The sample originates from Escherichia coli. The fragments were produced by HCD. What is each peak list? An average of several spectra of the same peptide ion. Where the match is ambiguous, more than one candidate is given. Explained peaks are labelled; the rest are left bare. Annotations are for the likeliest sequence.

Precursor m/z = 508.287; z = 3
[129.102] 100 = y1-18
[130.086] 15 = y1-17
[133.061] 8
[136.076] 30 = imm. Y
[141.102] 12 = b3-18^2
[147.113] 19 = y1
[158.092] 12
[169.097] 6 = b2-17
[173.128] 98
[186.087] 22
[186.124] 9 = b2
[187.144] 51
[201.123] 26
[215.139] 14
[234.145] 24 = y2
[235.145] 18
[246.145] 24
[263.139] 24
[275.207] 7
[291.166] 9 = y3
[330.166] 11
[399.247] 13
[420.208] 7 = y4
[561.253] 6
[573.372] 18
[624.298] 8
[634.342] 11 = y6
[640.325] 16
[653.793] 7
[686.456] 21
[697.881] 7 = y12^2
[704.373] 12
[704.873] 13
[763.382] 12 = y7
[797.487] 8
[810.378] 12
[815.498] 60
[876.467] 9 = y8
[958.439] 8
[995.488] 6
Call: KGIY[+57.0215]KLETIEGSK
How sure: 75%
Other candidates: KGIY[+57.0215]KLETLEGSK (20%)